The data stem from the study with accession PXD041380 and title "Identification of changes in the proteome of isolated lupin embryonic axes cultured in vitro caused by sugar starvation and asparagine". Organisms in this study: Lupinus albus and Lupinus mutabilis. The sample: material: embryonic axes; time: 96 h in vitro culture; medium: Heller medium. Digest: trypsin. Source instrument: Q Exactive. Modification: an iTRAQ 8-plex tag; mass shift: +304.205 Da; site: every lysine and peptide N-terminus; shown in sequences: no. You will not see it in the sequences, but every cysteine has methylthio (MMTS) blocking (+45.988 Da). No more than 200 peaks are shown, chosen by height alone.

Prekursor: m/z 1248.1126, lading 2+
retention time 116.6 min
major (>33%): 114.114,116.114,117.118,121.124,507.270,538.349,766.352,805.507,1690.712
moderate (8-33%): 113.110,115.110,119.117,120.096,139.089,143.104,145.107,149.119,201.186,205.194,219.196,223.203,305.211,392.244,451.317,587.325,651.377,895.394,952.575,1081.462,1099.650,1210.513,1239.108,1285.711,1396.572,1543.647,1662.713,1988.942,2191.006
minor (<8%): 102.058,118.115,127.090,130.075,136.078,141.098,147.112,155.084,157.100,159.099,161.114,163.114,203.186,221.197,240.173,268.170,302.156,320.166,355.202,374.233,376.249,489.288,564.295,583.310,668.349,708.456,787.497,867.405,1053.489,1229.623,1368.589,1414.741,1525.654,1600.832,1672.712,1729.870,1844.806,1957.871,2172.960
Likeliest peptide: SDGSDEWEGEFFPGISK
ID confidence: 99%
Modifications: only the fixed ones | Monoisotopic mass: 2494.2114 Da | Bond coverage: 13 of 16
Annotation:
- 451.317: y1 +K
- 538.349: y2 +S
- 708.456: y4 +GI
- 805.507: y5 +P
- 952.575: y6 +F
- 1099.650: y7 +F
- 1285.711: y9 +GE
- 1414.741: y10 +E
- 1600.832: y11 +W
- 1729.870: y12 +E
- 1988.942: y15 +GSD
- 392.244: b1 +S
- 507.270: b2 +D
- 564.295: b3 +G
- 766.352: b5 +SD
- 895.394: b6 +E
- 1081.462: b7 +W
- 1210.513: b8 +E
- 1396.572: b10 +GE
- 1543.647: b11 +F
- 1690.712: b12 +F
- 1957.871: b15 +PGI
- 787.497: y5-18
- 1672.712: b12-18
- 1368.589: a10
- 1662.713: a12
- 1239.108: prec-18^2
- 305.211: intact tag
- 113.110: reporter ion
- 114.114: reporter ion
- 115.110: reporter ion
- 116.114: reporter ion
- 117.118: reporter ion
- 118.115: reporter ion
- 119.117: reporter ion